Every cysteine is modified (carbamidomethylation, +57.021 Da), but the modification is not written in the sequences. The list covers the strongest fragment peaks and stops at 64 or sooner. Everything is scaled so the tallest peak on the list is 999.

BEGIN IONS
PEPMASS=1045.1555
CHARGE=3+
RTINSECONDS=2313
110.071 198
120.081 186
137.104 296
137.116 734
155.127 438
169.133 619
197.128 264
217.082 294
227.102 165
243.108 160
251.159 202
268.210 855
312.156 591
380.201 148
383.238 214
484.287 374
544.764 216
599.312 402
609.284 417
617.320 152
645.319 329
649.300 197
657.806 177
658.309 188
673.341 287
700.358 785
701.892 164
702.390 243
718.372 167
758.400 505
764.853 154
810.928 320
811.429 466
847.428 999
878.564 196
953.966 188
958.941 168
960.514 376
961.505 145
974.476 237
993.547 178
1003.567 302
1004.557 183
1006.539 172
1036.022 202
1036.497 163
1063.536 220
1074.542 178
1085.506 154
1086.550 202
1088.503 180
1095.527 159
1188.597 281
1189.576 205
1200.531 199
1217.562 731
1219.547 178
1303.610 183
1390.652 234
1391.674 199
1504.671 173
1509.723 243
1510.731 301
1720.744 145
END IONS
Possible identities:
1) NK[Label:13C(6)15N(2)]EQHLSENEPVDTNSDNNLFTDTDLK[Label:13C(6)15N(2)] (99%)
Modifications: a heavy SILAC label on K2 and a heavy SILAC label on K27 | Precursor mass error: -0.2 ppm | Explained intensity: 68% | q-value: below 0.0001 | Protein: Nibrin (NBN, O60934) | Protein's organism: Homo sapiens
Peaks accounted for:
| m/z | ion |
|---|---|
| 110.071 | imm H |
| 120.081 | imm F |
| 137.116 | y1-H2O |
| 155.127 | y1 |
| 169.133 | internal-PV-CO |
| 197.128 | internal-PV |
| 217.082 | internal-SE |
| 227.102 | internal-EP |
| 251.159 | b2 |
| 268.210 | y2 |
| 312.156 | internal-PVD |
| 380.201 | b3 |
| 383.238 | y3 |
| 484.287 | y4 |
| 544.764 | b9^2 |
| 599.312 | y5 |
| 609.284 | b10^2 |
| 617.320 | a5 |
| 645.319 | b5 |
| 649.300 | b11-NH3^2 |
| 657.806 | b11^2 |
| 658.309 | b11^2+i |
| 700.358 | y6 |
| 758.400 | b6 |
| 764.853 | b13^2 |
| 847.428 | y7 |
| 958.941 | y17^2 |
| 960.514 | y8 |
| 974.476 | b8 |
| 1074.542 | y9 |
| 1088.503 | b9 |
| 1188.597 | y10 |
| 1200.531 | b10-NH3 |
| 1217.562 | b10 |
| 1303.610 | y11 |
| 1390.652 | y12 |

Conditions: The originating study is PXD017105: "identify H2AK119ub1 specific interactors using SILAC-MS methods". Sample origin: Homo sapiens. Recorded for this sample: strain: HEK293T; material: nuclear extract pull-down; extract: mononucleosome pull-down, in-gel digest; bait: H2AK119ub1 mononucleosome and unmodified H2A mononucleosome mixed. The digest was prepared with trypsin. Fragmentation by HCD; spectra measured on Q Exactive.